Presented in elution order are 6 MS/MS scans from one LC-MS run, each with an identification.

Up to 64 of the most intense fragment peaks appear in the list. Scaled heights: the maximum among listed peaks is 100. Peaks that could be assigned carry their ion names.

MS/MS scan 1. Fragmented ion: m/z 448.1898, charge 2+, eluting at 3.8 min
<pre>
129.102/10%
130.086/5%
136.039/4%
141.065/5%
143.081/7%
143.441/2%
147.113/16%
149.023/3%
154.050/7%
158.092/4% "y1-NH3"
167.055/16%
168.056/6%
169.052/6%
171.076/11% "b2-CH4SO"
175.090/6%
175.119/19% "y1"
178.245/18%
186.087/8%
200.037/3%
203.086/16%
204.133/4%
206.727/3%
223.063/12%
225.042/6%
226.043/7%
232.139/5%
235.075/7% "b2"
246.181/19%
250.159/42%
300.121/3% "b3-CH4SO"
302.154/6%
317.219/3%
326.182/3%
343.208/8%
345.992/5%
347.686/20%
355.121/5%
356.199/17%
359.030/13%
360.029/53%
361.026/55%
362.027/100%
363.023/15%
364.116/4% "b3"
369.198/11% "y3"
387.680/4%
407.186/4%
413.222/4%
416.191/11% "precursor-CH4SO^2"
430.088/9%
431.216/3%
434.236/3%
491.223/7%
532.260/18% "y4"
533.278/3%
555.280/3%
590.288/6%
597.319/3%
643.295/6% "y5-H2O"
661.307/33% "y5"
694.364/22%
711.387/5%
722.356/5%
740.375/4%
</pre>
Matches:
#1 SM(ox)EYGHR, 0.90
Modified residues: oxidation on M2; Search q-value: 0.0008; Observed mass: 894.365 Da

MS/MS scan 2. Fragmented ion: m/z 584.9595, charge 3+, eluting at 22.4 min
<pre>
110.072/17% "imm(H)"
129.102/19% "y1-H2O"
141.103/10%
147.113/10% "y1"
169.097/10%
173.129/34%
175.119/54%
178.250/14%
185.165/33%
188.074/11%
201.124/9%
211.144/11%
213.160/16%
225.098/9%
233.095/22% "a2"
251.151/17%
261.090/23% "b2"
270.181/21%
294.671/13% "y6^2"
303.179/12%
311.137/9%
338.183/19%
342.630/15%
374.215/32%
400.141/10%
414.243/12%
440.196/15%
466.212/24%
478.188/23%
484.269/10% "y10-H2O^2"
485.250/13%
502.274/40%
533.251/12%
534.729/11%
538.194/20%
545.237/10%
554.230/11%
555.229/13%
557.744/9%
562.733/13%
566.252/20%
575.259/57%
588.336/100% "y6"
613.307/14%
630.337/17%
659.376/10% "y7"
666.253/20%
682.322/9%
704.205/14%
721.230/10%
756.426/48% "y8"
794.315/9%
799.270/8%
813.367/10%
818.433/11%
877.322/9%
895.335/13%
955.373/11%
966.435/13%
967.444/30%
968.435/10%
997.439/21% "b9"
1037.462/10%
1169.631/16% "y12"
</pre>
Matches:
#1 MEVSHPSTQPAPGSSLK, 0.90
Modified residues: none; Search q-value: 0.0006; Observed mass: 1751.857 Da

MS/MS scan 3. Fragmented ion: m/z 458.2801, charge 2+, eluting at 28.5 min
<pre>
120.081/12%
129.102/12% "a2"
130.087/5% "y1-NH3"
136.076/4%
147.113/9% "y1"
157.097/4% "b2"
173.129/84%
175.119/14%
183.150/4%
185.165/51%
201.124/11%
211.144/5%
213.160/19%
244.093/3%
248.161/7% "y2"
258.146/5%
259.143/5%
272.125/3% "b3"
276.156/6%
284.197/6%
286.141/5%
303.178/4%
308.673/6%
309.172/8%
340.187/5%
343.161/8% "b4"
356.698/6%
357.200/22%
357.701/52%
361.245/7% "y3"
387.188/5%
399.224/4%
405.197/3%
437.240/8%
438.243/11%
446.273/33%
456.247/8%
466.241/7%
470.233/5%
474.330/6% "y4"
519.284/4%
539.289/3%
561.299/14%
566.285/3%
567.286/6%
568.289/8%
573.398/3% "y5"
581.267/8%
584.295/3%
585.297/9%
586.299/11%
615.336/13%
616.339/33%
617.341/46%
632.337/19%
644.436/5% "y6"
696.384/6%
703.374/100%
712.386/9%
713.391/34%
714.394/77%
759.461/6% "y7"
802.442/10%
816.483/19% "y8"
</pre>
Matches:
#1 VGDAVIITK, 0.90
Modified residues: none; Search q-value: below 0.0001; Observed mass: 914.546 Da

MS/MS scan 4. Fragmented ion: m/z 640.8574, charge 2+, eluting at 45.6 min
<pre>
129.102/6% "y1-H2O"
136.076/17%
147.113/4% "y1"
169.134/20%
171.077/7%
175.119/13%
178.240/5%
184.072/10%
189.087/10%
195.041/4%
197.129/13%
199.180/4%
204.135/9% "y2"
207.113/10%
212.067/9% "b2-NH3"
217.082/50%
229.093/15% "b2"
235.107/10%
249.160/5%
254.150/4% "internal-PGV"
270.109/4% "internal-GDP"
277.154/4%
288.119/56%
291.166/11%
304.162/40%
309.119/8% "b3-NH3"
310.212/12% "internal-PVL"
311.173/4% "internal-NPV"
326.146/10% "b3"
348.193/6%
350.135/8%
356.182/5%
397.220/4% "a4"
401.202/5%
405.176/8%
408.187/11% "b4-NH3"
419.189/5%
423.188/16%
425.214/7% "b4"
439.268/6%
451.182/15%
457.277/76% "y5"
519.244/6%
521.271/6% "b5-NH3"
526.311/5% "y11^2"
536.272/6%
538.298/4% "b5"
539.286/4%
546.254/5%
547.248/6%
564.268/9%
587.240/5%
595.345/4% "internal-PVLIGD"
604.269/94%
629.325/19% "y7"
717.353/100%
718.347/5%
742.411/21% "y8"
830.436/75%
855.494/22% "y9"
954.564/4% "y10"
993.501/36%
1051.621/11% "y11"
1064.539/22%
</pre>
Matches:
#1 NNPVLIGDPGVGK isolated at M+1, 0.90
Modified residues: none; Observed mass: 1279.700 Da (M+1 peak)
Likely co-fragmented peptide: TDAYLLGQDER (2+), giving 175.12 (y1), 217.08 (b2), 288.12 (b3), 304.16 (y2), 419.19 (y3), 451.18 (b4), 547.25 (y4), 564.27 (b5), 604.27 (y5), 717.35 (y6), 830.44 (y7), 993.50 (y8), 1064.54 (y9)

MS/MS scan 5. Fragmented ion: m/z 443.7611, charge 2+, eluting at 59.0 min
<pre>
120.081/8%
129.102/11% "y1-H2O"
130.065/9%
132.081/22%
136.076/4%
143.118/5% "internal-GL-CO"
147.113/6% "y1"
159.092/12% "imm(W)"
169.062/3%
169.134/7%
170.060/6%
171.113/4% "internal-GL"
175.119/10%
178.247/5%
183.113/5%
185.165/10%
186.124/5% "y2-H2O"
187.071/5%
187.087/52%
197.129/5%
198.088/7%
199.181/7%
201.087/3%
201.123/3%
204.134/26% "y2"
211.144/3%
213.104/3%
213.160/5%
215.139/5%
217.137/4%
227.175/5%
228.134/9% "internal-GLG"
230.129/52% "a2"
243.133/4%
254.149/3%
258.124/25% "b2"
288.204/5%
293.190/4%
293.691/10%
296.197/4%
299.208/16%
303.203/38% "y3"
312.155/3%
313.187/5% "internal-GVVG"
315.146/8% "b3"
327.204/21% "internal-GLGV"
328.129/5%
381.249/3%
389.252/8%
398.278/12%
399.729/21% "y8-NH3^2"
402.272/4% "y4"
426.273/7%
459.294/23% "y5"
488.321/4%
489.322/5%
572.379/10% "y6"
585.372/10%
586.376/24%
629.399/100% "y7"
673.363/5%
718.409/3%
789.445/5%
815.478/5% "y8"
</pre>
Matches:
#1 AWGLGVVGK, 0.99
Modified residues: none; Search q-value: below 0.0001; Observed mass: 885.508 Da

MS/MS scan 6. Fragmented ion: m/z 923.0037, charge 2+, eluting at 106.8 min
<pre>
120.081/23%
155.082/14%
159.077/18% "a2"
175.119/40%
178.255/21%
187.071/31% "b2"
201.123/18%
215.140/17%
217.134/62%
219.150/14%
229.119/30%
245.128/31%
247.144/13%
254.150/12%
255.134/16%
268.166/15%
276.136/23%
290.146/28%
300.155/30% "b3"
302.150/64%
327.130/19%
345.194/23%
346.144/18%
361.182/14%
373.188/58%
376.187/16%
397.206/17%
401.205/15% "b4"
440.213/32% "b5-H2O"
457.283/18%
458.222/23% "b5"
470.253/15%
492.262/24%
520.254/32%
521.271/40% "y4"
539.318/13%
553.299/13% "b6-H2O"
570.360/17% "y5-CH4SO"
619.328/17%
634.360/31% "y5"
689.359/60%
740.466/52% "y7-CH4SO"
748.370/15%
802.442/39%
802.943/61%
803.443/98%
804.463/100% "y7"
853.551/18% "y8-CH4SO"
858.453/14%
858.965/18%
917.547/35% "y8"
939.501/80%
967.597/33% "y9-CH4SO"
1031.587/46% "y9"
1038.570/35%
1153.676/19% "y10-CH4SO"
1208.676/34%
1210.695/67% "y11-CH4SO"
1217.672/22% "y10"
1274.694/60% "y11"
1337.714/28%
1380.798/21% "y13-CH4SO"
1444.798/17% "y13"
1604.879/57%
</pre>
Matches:
#1 DALTGLGWNIGLLM(ox)QVK, 0.99
Modified residues: oxidation on M14; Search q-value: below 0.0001; Observed mass: 1843.993 Da
Likely co-fragmented peptide: LAPFGAFVEVEPGIEGLVHISQLADR (3+), giving 175.12 (y1), 290.15 (y2), 361.18 (y3), 689.36 (y6), 802.44 (y7), 803.44 (b8), 939.50 (y8), 1038.57 (y9), 1208.68 (y11), 1337.71 (y12), 1604.88 (y15)

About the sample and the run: The biological source of the sample is Moorella thermoacetica ATCC 39073. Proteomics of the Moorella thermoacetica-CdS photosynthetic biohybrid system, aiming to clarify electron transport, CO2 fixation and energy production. Sample details: strain: ATCC 39073. The protein sample was treated with trypsin for digestion. Spectra were recorded on Orbitrap Fusion Lumos using HCD fragmentation.